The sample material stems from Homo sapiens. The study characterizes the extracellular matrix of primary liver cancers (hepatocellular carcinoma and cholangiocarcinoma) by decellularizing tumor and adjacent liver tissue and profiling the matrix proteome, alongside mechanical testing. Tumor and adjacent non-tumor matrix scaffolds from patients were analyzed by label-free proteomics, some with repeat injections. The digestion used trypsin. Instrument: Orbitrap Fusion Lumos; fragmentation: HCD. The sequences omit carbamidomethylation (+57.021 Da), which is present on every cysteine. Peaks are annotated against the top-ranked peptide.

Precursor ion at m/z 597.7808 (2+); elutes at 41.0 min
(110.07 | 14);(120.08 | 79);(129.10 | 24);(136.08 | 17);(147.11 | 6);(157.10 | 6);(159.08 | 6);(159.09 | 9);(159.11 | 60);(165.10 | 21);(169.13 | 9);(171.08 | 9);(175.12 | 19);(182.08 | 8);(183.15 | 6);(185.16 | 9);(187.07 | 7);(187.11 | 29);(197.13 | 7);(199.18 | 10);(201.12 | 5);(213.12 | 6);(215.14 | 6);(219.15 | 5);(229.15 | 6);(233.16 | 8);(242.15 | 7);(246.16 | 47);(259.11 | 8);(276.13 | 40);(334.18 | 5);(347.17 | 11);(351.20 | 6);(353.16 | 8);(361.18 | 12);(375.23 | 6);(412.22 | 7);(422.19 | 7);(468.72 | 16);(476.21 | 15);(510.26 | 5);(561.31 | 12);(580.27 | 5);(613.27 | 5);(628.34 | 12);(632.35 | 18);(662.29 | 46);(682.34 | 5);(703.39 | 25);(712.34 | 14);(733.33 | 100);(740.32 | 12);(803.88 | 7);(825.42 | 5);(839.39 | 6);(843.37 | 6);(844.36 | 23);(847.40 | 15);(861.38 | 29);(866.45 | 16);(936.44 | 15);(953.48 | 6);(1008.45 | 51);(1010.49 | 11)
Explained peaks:
- y1, 175.12
- y2, 246.16
- y3, 361.18
- y4, 476.21
- y5, 662.29
- y6, 733.33
- y7, 861.38
- y8, 1008.45
- b2, 187.11
- b3, 334.18
- y7-H2O, 843.37
- y7-NH3, 844.36
- y7-H2O++, 422.19
- a2, 159.11
- internal DA-CO, 159.08
- internal DA, 187.07
- internal FQ, 276.13
- internal FQA, 347.17
- immonium F, 120.08
- immonium W, 159.09
Rank 1: SVFQAWDDAR
Confidence in the match: confident
Formula: C53H75N15O17
Error: +0.4 ppm
Share of listed intensity explained: 58%
Bond coverage: 8 of 9
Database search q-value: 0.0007
From protein: ATP-dependent RNA helicase A (DHX9, Q08211)
Measured neutral mass: 1193.547 Da
Order taken from the database: S1-V2